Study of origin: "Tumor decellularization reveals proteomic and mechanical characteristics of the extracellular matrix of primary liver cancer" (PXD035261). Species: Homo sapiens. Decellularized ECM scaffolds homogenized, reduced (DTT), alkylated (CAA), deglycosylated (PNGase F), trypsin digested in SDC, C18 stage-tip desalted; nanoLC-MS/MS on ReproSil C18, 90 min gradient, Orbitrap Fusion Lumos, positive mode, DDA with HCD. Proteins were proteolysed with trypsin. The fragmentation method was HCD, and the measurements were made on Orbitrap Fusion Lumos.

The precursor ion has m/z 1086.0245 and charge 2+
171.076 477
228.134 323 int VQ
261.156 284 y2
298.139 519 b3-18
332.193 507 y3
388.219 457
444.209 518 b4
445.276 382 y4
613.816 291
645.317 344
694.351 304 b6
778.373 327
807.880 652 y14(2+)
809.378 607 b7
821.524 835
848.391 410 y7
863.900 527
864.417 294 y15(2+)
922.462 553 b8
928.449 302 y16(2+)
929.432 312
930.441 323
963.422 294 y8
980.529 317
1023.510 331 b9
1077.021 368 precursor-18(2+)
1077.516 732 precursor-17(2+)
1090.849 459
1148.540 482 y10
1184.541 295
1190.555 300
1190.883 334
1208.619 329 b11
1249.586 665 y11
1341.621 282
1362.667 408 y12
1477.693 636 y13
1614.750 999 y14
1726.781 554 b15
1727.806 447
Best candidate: DTVQIHDITGKDC[Carbamidomethyl]QDIANK (0.99)
Calculated monoisotopic mass: 2170.0324 Da | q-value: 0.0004 | Precursor neutral mass: 2170.034 Da